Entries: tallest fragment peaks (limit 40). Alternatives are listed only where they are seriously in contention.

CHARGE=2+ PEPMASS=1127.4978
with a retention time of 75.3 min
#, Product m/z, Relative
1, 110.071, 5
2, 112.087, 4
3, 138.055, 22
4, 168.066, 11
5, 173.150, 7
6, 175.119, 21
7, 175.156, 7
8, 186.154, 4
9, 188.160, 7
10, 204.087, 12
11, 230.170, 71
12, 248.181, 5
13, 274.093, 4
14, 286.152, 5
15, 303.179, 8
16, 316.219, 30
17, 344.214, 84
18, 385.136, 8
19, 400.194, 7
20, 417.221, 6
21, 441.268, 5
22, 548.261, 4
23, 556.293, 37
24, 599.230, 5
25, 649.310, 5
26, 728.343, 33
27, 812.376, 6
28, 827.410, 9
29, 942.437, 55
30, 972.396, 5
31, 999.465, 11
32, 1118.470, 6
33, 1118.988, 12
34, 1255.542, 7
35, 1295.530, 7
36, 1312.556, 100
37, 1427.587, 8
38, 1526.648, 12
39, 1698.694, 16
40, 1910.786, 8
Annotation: y1 (175.119); y2 (303.179); y3 (417.221); y4 (548.261); y5 (649.310); y6 (812.376); y7 (972.396); y9 (1255.542); y10 (1312.556); y11 (1427.587); y12 (1526.648); y14 (1698.694); y16 (1910.786); b1 (344.214); b2 (441.268); b3 (556.293); b5 (728.343); b6 (827.410); b7 (942.437); b8 (999.465); y2-17 (286.152); y3-17 (400.194); y10-17 (1295.530); a1 (316.219); prec-17^2 (1118.988); internal PDGD (385.136); internal PDGDVN[Deamidated] (599.230); Imm-R-17 (112.087); whole tag (230.170)
Best candidate: [TMT6plex]-NPDGDVN[Deamidated]GPWC[Carbamidomethyl]YTMNQR 0.99
Chemical formula: C92[13C]4H141N26[15N]O32S2
Calculated mass: 2252.9782 Da
Precursor mass error: +1.3 ppm
Share of listed intensity explained: 87%
Backbone bonds with an ion: 14 of 16
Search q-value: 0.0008
Protein: Plasminogen (PLG, P80009)
Location: 56-72
Neutral mass: 2252.981 Da
Order not shown by the fragments: G4-D5, P9-W10

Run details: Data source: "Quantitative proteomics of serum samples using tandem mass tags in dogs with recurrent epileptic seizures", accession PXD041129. The analysed material came from Canis lupus. Serum proteomes of dogs were compared across four groups: healthy controls, idiopathic epilepsy with antiepileptic medication, idiopathic epilepsy without medication, and structural epilepsy. Samples were labeled with TMT six-plex and pooled with an internal standard. Enzyme used for proteolysis: trypsin. Measured on Q Exactive.